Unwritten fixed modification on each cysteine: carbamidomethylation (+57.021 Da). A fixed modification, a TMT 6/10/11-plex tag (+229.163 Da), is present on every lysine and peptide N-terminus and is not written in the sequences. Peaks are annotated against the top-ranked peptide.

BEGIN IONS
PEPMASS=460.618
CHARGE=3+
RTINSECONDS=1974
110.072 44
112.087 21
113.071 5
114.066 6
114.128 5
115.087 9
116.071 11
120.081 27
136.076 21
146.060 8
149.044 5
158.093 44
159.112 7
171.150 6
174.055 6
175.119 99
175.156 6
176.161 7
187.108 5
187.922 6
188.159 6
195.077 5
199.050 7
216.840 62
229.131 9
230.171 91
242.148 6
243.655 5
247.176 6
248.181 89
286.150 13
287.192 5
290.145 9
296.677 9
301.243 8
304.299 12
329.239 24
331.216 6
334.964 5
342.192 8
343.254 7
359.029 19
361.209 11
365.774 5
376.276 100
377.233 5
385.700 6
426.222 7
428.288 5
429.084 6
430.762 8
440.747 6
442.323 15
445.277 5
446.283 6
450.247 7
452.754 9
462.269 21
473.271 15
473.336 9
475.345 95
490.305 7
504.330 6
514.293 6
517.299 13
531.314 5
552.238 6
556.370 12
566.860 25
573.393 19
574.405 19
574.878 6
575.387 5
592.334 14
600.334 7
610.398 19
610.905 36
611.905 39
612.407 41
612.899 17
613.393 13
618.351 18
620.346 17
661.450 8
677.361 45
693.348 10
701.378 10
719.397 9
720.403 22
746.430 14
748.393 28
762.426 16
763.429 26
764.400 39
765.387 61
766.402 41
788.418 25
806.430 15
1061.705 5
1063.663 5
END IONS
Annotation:
y1 +K	376.276
y2 +V	475.345
y3 +V	574.405
y4 +S	661.450
b1 +M	361.209
b3 +VG	517.299
b4 +T	618.351
b5 +T	719.397
b6 +S	806.430
b4-H2O	600.334
b5-H2O	701.378
b6-H2O	788.418
cleaved tag	230.171
Suggested sequence: MVGTTSVVK
Estimated probability: 99%
PTMs: only the fixed ones; Molecular formula: C55[13C]8H112N12[15N]2O17S; Calculated mass: 1378.8260 Da; Backbone bonds with an ion: 7 of 8; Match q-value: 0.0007; Protein match: Glutamine-rich 1 (Qrich1, A0A8I6AW46); Location: 362-370; Taxon: Rattus norvegicus; Order not fixed by the main ion series: V2-G3

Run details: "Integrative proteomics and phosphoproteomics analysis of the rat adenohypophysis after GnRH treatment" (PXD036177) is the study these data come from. The sample comes from Rattus norvegicus. Sample conditions: material: adenohypophysis; multiplexed conditions: negative control and GnRH (gonadorelin) treated. For digestion, trypsin was used. Fragmentation by HCD; spectra measured on Q Exactive HF.